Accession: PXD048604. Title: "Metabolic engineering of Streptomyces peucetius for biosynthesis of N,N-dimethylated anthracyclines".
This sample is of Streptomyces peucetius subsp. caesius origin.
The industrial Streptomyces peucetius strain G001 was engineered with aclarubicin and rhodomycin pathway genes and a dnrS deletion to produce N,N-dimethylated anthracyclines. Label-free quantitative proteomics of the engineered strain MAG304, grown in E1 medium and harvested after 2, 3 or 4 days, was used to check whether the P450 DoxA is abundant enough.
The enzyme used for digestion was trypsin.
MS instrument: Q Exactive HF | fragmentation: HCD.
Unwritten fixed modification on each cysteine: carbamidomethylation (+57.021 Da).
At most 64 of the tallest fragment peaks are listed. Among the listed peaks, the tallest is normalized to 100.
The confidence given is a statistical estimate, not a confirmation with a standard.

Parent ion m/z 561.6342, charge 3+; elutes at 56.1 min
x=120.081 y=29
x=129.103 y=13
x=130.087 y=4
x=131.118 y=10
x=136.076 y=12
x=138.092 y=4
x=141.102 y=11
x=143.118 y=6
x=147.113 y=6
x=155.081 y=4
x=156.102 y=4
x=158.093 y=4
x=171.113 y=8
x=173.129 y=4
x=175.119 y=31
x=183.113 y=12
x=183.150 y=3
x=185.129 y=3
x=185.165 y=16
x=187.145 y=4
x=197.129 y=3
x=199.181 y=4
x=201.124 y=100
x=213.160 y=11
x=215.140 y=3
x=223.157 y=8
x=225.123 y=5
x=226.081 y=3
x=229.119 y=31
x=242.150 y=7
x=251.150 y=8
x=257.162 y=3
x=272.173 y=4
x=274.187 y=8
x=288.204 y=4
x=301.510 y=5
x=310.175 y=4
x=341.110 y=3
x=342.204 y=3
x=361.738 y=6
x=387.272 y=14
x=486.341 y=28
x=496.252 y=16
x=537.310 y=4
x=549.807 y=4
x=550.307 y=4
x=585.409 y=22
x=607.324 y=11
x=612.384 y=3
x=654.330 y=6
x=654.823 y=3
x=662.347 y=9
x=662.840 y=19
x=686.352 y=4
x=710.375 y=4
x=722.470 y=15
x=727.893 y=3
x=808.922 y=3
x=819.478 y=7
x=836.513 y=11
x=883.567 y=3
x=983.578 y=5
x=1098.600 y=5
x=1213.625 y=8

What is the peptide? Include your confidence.
DLLQDDFNHVVLVR
Match confidence: 0.99

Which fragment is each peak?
{"201.124": "a2+", "175.119": "y1+", "229.119": "b2+", "120.081": "imm F", "486.341": "y4+", "585.409": "y5+", "662.840": "y11-NH3++", "185.165": "internal VL-CO", "722.470": "y6+", "387.272": "y3+", "836.513": "y7+", "607.324": "y10++", "213.160": "internal VL", "662.347": "y11-H2O++", "274.187": "y2+", "1213.625": "y10+", "819.478": "y7-NH3+", "242.150": "internal LQ", "361.738": "y6++", "983.578": "y8+", "1098.600": "y9+", "550.307": "y9++ iso1", "158.093": "y1-NH3+", "549.807": "y9++", "727.893": "y12++", "257.162": "y2-NH3+", "342.204": "b3+"}

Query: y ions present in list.
y1, y2, y3, y4, y5, y6, y7, y8, y9, y10 and y12.

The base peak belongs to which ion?
m/z: 201.124 | Ion: a2+ | Description: the first 2 residues (DL), charge 1+, minus CO